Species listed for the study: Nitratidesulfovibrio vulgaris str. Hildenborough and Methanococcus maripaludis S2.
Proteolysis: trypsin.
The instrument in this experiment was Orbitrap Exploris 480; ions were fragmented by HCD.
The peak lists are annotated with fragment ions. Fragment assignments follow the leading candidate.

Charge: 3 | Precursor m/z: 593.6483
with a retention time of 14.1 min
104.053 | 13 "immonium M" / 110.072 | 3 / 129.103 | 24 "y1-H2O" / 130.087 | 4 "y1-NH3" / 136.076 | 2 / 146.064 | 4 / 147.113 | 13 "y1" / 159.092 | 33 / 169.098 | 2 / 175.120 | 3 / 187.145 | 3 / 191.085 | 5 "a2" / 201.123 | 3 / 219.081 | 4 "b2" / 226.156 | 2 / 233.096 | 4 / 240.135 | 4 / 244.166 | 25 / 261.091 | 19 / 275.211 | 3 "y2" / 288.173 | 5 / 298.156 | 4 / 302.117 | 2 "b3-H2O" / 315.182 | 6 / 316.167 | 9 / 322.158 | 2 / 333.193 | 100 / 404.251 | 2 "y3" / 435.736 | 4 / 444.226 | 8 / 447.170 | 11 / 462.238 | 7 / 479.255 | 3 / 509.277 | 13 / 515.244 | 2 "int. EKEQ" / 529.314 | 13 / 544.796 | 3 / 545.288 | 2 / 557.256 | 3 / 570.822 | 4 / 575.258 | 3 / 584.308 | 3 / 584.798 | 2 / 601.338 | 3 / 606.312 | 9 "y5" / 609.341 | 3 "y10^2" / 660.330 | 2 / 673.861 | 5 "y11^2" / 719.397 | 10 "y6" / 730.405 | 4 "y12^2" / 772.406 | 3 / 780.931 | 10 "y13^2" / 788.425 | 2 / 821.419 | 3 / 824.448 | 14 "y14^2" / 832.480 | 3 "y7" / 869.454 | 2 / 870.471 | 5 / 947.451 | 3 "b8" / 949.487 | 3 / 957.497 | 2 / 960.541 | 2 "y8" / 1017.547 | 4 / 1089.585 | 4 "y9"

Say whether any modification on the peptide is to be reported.
Modifications to report: none.

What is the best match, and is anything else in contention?
1. MSTLEKEQIISDEKK, confident, 99%

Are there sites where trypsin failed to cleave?
Yes: after K6 and K14 (2 in all).

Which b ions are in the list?
b2 and b8.